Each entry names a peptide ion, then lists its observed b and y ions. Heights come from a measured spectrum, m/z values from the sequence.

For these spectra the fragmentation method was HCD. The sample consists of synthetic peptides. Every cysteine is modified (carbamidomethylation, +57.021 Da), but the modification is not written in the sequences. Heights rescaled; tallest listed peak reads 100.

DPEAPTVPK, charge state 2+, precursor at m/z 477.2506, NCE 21
147.113 9 y1
213.087 38 b2
244.166 75 y2
271.171 6 y5²⁺
342.130 60 b3
343.234 4 y3
371.211 5 y7²⁺
413.167 56 b4
419.737 72 y8²⁺
444.282 3 y4
541.334 100 y5
611.267 3 b6
612.372 55 y6
710.336 22 b7
741.414 43 y7

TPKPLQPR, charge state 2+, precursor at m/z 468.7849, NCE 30
175.119 12 y1
199.108 14 b2
272.172 5 y2
305.687 6 y5²⁺
327.203 10 b3
400.230 16 y3
513.314 3 y4
610.367 100 y5
835.515 1 y7

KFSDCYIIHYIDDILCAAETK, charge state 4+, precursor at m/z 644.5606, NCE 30
147.113 3 y1
248.160 14 y2
260.142 1 y5²⁺
276.171 2 b2
340.158 15 y6²⁺
363.203 1 b3
377.203 5 y3
396.700 12 y7²⁺
448.240 16 y4
453.242 1 y8²⁺
457.707 1 b7²⁺
478.230 4 b4
519.277 33 y5
557.589 1 b13³⁺
582.779 7 b9²⁺
592.306 1 y15³⁺
638.260 1 b5
664.311 10 b10²⁺
679.308 76 y6
720.853 7 b11²⁺
778.366 7 b12²⁺
792.392 19 y7
801.324 3 b6
835.880 100 b13²⁺
892.422 38 b14²⁺
914.408 2 b7
948.964 7 b15²⁺
1027.492 3 b8
1028.979 1 b16²⁺
1164.537 2 b19²⁺
1164.551 2 b9
1327.614 1 b10

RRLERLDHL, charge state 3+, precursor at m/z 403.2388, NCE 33
132.102 13 y1
157.108 6 b2²⁺
213.650 1 b3²⁺
269.161 33 y2
278.172 4 b4²⁺
313.210 2 b2
356.222 8 b5²⁺
384.188 2 y3
412.764 15 b6²⁺
470.278 100 b7²⁺
497.272 2 y4
526.304 1 y8²⁺
538.807 17 b8²⁺
555.336 4 b4
653.373 2 y5
895.500 2 y7

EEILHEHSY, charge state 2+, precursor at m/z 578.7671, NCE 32
182.081 37 y1
259.092 100 b2
269.113 49 y2
336.640 18 y5²⁺
372.177 27 b3
393.182 24 y6²⁺
406.172 58 y3
444.714 14 b7²⁺
449.725 15 y7²⁺
485.261 3 b4
488.230 28 b8²⁺
514.246 8 y8²⁺
535.215 28 y4
622.320 13 b5
672.274 76 y5
751.362 17 b6
785.358 57 y6
888.421 9 b7
898.442 29 y7
975.453 6 b8
1027.484 3 y8

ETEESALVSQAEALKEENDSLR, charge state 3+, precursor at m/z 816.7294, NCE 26
175.119 3 y1
231.098 13 b2
360.140 7 b3
375.235 8 y3
489.183 4 b4
495.746 5 y8²⁺
552.288 2 y9²⁺
576.215 3 b5
587.807 5 y10²⁺
604.305 3 y5
647.252 4 b6
652.328 4 y11²⁺
687.847 8 y12²⁺
733.348 5 y6
751.876 10 y13²⁺
760.336 4 b7
795.392 100 y14²⁺
844.926 93 y15²⁺
859.404 2 b8
862.390 11 y7
901.468 83 y16²⁺
936.987 53 y17²⁺
980.503 63 y18²⁺
990.485 10 y8
1045.024 30 y19²⁺
1103.569 5 y9
1109.545 24 y20²⁺
1145.532 1 b11
1174.606 4 y10
1303.649 4 y11
1374.686 2 y12
1589.777 3 y14

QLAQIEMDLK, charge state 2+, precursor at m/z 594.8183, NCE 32
147.113 61 y1
242.150 43 b2
260.197 100 y2
313.187 54 b3
375.224 22 y3
506.264 46 y4
635.307 67 y5
748.391 87 y6
876.450 44 y7
947.487 99 y8
1060.571 12 y9

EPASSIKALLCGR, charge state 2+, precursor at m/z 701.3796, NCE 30
175.119 15 y1
227.103 6 b2
232.140 9 y2
298.140 4 b3
385.172 6 b4
392.171 25 y3
409.239 7 y7²⁺
465.781 4 y8²⁺
472.204 6 b5
505.255 31 y4
509.297 5 y9²⁺
552.813 24 y10²⁺
585.288 6 b6
588.332 29 y11²⁺
618.339 38 y5
636.858 100 y12²⁺
689.376 96 y6
713.383 4 b7
784.420 4 b8
817.471 91 y7
930.555 31 y8
1017.587 30 y9
1104.619 29 y10
1175.656 18 y11

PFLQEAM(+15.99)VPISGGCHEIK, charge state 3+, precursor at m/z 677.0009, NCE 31
147.113 10 y1
245.128 31 b2
260.197 9 y2
358.213 14 b3
372.179 2 y6²⁺
389.239 2 y3
400.690 4 y7²⁺
444.206 20 y8²⁺
486.271 19 b4
500.748 3 y9²⁺
526.298 5 y4
549.274 76 y10²⁺
598.808 7 y11²⁺
615.314 27 b5
672.326 1 y12²⁺
686.351 48 b6
707.844 3 y13²⁺
743.350 9 y6
772.366 4 y14²⁺
800.372 29 y7
833.386 49 b7
836.395 5 y15²⁺
885.403 2 b16²⁺
887.404 100 y8
892.937 7 y16²⁺
932.455 46 b8
966.471 4 y17²⁺
1000.488 19 y9
1097.541 92 y10
1196.609 5 y11

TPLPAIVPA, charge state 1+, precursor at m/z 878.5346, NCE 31
187.108 22 y2
199.108 18 b2
286.176 12 y3
312.192 43 b3
409.245 16 b4
480.282 77 b5
567.350 12 y6
593.366 100 b6
680.434 1 y7
692.434 53 b7

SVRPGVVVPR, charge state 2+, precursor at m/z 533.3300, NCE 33
175.119 21 y1
187.108 18 b2
272.172 15 y2
298.679 1 b6²⁺
343.209 56 b3
348.214 3 b7²⁺
362.229 15 y7²⁺
371.240 7 y3
397.748 1 b8²⁺
440.280 6 y8²⁺
470.309 6 y4
489.814 2 y9²⁺
497.283 1 b5
569.377 2 y5
596.352 8 b6
626.398 7 y6
695.420 18 b7
723.451 100 y7
794.488 40 b8
891.541 7 b9

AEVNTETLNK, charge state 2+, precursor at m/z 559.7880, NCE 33
147.113 43 y1
201.087 100 b2
261.156 29 y2
300.155 19 b3
475.287 12 y4
604.330 19 y5
644.289 9 b6
705.378 34 y6
819.421 58 y7
918.489 52 y8

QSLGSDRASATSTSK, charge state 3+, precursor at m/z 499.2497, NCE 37
147.113 26 y1
216.098 5 b2
234.145 36 y2
262.140 1 y5²⁺
329.182 1 b3
335.193 10 y3
386.203 2 b4
422.225 9 y4
454.743 12 y9²⁺
487.239 8 b10²⁺
512.257 7 y10²⁺
523.272 8 y5
537.762 2 b11²⁺
555.773 17 y11²⁺
584.284 100 y12²⁺
588.262 1 b6
594.309 5 y6
640.826 22 y13²⁺
681.341 5 y7
684.342 10 y14²⁺
752.378 4 y8
1023.507 1 y10
1167.560 1 y12

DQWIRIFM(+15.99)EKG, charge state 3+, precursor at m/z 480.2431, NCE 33
204.134 38 y2
244.093 58 b2
333.177 8 y3
350.182 3 b5²⁺
430.172 4 b3
448.737 38 y7²⁺
480.259 56 b7²⁺
505.279 91 y8²⁺
598.318 100 y9²⁺
627.281 6 y5
896.466 3 y7